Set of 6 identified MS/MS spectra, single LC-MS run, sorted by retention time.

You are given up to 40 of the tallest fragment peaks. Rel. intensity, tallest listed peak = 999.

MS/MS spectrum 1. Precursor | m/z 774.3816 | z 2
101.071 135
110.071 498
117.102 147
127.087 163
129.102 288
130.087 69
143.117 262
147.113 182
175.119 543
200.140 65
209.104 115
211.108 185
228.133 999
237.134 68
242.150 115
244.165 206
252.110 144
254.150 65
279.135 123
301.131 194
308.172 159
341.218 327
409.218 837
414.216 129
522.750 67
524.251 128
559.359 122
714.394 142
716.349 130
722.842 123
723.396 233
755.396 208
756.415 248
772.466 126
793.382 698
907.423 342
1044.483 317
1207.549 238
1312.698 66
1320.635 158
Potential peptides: {"VQIYHNPTAN[+0.9840]SFR": 0.99}
PTMs: deamidation on N10
Formula: C69H102N20O21
Intensity explained: 65%
Source protein: Vasodilator-stimulated phosphoprotein (VASP, P50552)
Species: Homo sapiens
Assignments:
101.071  Q immonium
110.071  H immonium
175.119  y1
200.140  a2
211.108  b2-NH3
228.133  b2
242.150  internal-QI
252.110  internal-HN
301.131  internal-YH
341.218  b3
409.218  y3
414.216  internal-IYH
522.750  y9^2
524.251  y4
793.382  y7
907.423  y8
1044.483  y9
1207.549  y10
1320.635  y11

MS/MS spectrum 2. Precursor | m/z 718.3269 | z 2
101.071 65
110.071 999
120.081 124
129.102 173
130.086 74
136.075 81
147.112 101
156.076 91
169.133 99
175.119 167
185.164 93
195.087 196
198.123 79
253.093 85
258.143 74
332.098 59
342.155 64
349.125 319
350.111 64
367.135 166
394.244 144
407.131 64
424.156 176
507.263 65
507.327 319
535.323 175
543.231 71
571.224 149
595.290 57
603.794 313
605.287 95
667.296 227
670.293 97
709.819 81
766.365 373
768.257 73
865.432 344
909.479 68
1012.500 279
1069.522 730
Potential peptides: {"NDHGFVVC[+57.0215]AFNR": 0.99}
PTMs: carbamidomethylation on C8
Formula: C62H90N20O18S
Intensity explained: 73%
Source protein: 6-phosphogluconate dehydrogenase, decarboxylating (PGD, P52209)
Species: Homo sapiens
Assignments:
110.071  H immonium
120.081  F immonium
175.119  y1
195.087  internal-HG
253.093  internal-DH
342.155  internal-HGF
349.125  b3-H2O
350.111  b3-NH3
367.135  b3
407.131  b4-NH3
424.156  b4
507.263  y4
543.231  a5
571.224  b5
603.794  y10^2
667.296  y5
670.293  b6
709.819  precursor-NH3^2
766.365  y6
865.432  y7
1012.500  y8
1069.522  y9

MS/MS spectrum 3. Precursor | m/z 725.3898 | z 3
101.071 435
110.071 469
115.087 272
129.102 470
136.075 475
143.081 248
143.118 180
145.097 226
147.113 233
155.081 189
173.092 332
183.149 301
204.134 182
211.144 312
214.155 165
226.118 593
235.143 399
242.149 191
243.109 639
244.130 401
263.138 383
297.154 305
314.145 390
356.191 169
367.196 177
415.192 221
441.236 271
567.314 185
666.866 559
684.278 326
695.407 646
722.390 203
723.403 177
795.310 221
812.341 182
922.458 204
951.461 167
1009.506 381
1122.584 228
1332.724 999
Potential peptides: {"AATATANQIPIISAEHLTSHK": 0.90}
PTMs: none
Formula: C94H156N28O31
Intensity explained: 72%
Source protein: Muscleblind-like protein 1 (MBNL1, Q9NR56)
Species: Homo sapiens
Assignments:
101.071  Q immonium
110.071  H immonium
115.087  a2
129.102  y1-H2O
143.081  b2
145.097  internal-AT-CO
147.113  y1
155.081  internal-AT-H2O
173.092  internal-AT
183.149  internal-IP-CO
211.144  internal-IP
214.155  internal-QI-CO
226.118  b3-H2O
242.149  internal-QI
243.109  internal-NQ
244.130  b3
297.154  b4-H2O
314.145  internal-ANQ
356.191  internal-NQI
415.192  internal-TANQ
567.314  y5-H2O
666.866  y12^2
722.390  y6
723.403  y13^2
922.458  y8
1009.506  y9
1122.584  y10
1332.724  y12

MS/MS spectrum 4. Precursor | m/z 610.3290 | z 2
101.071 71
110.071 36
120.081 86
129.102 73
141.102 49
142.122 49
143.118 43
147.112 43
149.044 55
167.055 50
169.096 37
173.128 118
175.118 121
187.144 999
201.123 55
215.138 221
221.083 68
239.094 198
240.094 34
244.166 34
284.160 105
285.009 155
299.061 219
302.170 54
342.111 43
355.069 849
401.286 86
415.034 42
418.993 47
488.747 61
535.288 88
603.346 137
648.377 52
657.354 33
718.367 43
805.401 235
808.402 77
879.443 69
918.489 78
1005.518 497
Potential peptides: {"TISLSDSDLLR": 0.99}
PTMs: none
Formula: C51H90N14O20
Intensity explained: 51%
Source protein: ATP-dependent RNA helicase DHX30 (DHX30, Q7L2E3)
Species: Homo sapiens
Assignments:
173.128  internal-IS-CO
175.118  y1
187.144  a2
201.123  internal-IS
215.138  b2
284.160  b3-H2O
302.170  b3
401.286  y3
603.346  y5
718.367  y6
805.401  y7
918.489  y8
1005.518  y9

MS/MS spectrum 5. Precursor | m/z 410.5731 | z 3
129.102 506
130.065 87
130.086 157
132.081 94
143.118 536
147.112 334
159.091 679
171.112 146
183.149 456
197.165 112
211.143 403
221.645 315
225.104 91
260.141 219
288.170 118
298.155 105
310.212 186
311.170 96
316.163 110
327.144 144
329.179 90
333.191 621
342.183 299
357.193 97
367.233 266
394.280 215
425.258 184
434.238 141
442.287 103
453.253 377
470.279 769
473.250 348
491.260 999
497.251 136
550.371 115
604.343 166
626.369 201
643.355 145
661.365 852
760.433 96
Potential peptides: {"KMPIVGLGTWK": 0.99}
PTMs: none
Formula: C58H96N14O13S
Intensity explained: 84%
Source protein: Aldo-keto reductase family 1 member B10 (AKR1B10, O60218)
Species: Homo sapiens
Assignments:
129.102  y1-H2O
130.086  y1-NH3
143.118  internal-GL-CO
147.112  y1
159.091  W immonium
171.112  internal-GL
183.149  internal-PI-CO
211.143  internal-PI
260.141  b2
310.212  internal-PIV
316.163  y2-NH3
329.179  internal-GLGT
333.191  y2
342.183  internal-MPI
357.193  b3
367.233  internal-PIVG
434.238  y3
442.287  a4
453.253  b4-NH3
470.279  b4
473.250  y4-H2O
491.260  y4
604.343  y5
626.369  b6
643.355  y6-H2O
661.365  y6
760.433  y7

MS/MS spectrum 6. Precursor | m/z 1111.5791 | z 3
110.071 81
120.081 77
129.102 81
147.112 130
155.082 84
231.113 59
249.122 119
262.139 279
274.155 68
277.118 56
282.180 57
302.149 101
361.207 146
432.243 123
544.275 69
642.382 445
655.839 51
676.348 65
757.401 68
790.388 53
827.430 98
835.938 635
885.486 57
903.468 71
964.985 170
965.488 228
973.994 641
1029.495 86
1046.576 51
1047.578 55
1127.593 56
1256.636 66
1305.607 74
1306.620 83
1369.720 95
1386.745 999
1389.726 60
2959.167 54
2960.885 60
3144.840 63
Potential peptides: {"[+43.0058]-TKEDLRVLMEKEFPGFLENQKDPLAVDK": 0.90}
PTMs: carbamylation on the N-terminus
Formula: C148H238N38O47S
Intensity explained: 83%
Source protein: Protein S100-A10 (S100A10, P60903)
Species: Homo sapiens
Assignments:
120.081  F immonium
129.102  y1-H2O
147.112  y1
155.082  internal-PG
249.122  internal-EF-CO
262.139  y2
277.118  internal-EF
282.180  internal-PLA
302.149  internal-FPG
361.207  y3
432.243  y4
544.275  internal-PGFLE
642.382  y6
757.401  y7
827.430  y15-NH3^2
835.938  y15^2
885.486  b7
964.985  y17-H2O^2
965.488  y17-NH3^2
973.994  y17^2
1127.593  y10
1256.636  y11
1369.720  y12
1386.745  b11

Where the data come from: Sample source (organism): Homo sapiens. Experimental condition: run type: fraction series; strain: HCCLM3; material: cells; health: hepatocellular carcinoma; method: Q Exactive, data-dependent LC-MS/MS. Fragmented by HCD.